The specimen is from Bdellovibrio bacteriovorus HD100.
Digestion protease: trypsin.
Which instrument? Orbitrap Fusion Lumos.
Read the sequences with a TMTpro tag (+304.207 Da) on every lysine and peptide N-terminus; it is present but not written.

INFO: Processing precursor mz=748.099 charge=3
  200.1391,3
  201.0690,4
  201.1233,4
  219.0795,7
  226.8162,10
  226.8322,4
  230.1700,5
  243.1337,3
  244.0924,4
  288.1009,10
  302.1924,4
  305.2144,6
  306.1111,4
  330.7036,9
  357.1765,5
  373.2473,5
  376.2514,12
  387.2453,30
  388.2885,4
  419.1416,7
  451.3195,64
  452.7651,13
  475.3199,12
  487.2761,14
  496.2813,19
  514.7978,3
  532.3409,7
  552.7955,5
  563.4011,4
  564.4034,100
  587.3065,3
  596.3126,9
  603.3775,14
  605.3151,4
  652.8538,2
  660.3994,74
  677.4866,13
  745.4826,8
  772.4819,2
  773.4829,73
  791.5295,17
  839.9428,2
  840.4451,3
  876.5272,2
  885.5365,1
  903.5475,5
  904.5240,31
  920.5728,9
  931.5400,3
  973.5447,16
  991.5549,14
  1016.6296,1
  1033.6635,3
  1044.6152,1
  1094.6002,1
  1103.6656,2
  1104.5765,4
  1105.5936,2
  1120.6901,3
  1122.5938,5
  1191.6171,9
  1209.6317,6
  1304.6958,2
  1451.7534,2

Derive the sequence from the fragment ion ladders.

Precursor: m/z 748.099; charge: 3+; neutral mass: 2241.275 Da.

y ladder from the C-terminus, baseline water + proton = 19.018:
y1 451.3195: +432.3017 = K(+304.21)
y2 564.4034: +113.0839 = L/I
y3 677.4866: +113.0832 = L/I
y4 791.5295: +114.0429 = N
y5 920.5728: +129.0433 = E
y6 1033.6635: +113.0907 = L/I
y7 1120.6901: +87.0266 = S
How far from the last y ion to MH+? 1121.59 = a gap of unknown composition

b series, read from the N-terminus, beginning at a proton (1.007):
b1 376.2514: +375.2441 = A with the terminal +304.21
b2 475.3199: +99.0685 = V
b3 532.3409: +57.0210 = G
b4 603.3775: +71.0366 = A
b5 660.3994: +57.0219 = G
b6 773.4829: +113.0835 = L/I
b7 904.5240: +131.0411 = M
b8 991.5549: +87.0309 = S
b9 1122.5938: +131.0389 = M
b10 1209.6317: +87.0379 = S
b12 1451.7534: +242.1217 = a gap that could be E + L/I

Peptide match AVGAGIMSMSLENILK; calc. mass 2241.272 Da. Caveat: nothing in these steps tells L from I.

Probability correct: 99%
Identified fragments:
int. MS-H2O	201.0690
int. SL	201.1233
int. MS	219.0795
int. LE	243.1337
int. EN	244.0924
int. SMS-H2O	288.1009
cleaved tag	305.2144
int. SMS	306.1111
int. LEN	357.1765
b1	376.2514
y1	451.3195
b2	475.3199
b3	532.3409
y2	564.4034
b4	603.3775
b5	660.3994
y3	677.4866
b6	773.4829
y4	791.5295
a7	876.5272
y5-NH3	903.5475
b7	904.5240
y5	920.5728
b8-H2O	973.5447
b8	991.5549
y6-NH3	1016.6296
y6	1033.6635
a9	1094.6002
y7-NH3	1103.6656
b9-H2O	1104.5765
y7	1120.6901
b9	1122.5938
b10-H2O	1191.6171
b10	1209.6317
b11-H2O	1304.6958
b12	1451.7534